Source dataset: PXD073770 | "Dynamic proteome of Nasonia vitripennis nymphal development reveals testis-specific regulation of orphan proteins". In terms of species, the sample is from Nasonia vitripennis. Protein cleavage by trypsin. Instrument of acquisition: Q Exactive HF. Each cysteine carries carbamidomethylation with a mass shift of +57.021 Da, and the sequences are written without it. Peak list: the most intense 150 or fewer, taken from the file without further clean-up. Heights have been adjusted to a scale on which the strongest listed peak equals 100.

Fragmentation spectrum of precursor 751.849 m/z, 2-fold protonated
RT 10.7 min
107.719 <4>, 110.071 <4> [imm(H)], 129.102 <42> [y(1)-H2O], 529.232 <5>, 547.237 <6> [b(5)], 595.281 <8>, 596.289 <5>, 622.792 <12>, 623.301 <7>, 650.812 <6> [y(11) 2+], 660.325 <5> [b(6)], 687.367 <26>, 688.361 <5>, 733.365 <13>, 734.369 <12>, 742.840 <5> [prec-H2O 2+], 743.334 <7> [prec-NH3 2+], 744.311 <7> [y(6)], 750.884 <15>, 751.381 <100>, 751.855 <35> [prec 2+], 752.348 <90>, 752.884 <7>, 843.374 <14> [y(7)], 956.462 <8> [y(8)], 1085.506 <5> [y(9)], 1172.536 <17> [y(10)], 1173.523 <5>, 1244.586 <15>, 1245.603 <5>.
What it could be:
1. SDKSEIVNGHECK | 99%
Modified residues: only the fixed ones | Chemical formula: C60H99N19O24S | Calculated mass: 1501.6831 Da | Matched intensity: 32% | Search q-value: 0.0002 | Precursor neutral mass: 1501.683 Da | Order not shown by the fragments: S1-D2, N8-K13